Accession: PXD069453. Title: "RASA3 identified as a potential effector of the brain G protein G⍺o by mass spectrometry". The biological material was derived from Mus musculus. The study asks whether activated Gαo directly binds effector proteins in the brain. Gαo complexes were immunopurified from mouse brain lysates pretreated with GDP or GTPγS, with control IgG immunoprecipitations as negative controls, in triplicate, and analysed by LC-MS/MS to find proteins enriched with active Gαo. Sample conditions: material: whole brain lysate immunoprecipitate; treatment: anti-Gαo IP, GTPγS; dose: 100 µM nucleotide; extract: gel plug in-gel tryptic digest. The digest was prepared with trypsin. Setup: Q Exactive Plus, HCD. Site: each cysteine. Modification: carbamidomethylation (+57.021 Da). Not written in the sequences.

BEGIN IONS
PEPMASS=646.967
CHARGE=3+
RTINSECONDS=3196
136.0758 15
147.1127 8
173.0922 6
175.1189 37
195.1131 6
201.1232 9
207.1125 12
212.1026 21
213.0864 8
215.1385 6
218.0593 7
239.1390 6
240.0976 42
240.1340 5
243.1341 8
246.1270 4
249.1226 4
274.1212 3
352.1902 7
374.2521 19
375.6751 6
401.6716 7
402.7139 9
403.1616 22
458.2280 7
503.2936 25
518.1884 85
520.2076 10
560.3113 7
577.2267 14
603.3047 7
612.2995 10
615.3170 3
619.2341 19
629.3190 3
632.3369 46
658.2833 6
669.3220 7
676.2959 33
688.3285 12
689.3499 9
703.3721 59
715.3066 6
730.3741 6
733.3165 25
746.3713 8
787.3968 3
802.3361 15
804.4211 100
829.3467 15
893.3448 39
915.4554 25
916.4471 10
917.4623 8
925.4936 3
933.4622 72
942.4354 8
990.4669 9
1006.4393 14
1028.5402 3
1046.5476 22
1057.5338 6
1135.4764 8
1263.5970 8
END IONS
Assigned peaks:
175.1189 y1 +R
374.2521 y3 +AK
503.2936 y4 +E
632.3369 y5 +E
703.3721 y6 +A
352.1902 y6^2
804.4211 y7 +T
402.7139 y7^2
933.4622 y8 +E
1046.5476 y9 +L
1263.5970 y11 +GC
520.2076 b4
577.2267 b5 +G
676.2959 b6 +V
733.3165 b7 +G
893.3448 b8 +C
1006.4393 b9 +L
1135.4764 b10 +E
787.3968 y7-17
915.4554 y8-18
458.2280 y8-18^2
1028.5402 y9-18
612.2995 b6-64
658.2833 b6-18
669.3220 b7-64
715.3066 b7-18
829.3467 b8-64
942.4354 b9-64
173.0922 internal TA
215.1385 internal LE-28
218.0593 internal GC
243.1341 internal LE
246.1270 internal CL-28
274.1212 internal CL
403.1616 internal CLE
Sequence: KM[+15.9949]EDGVGCLETAEEAKR (prob. 99%)
Modifications: oxidation on M2
Molecular formula: C77H131N23O31S2
Bonds covered: 12 of 16
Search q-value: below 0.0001
Protein: Myosin-9 (Myh9, Q8VDD5)
Residues: 1372-1388
Organism: Mus musculus
Precursor neutral mass: 1937.879 Da
Stretches of unproven order: K1-D4, A15-K16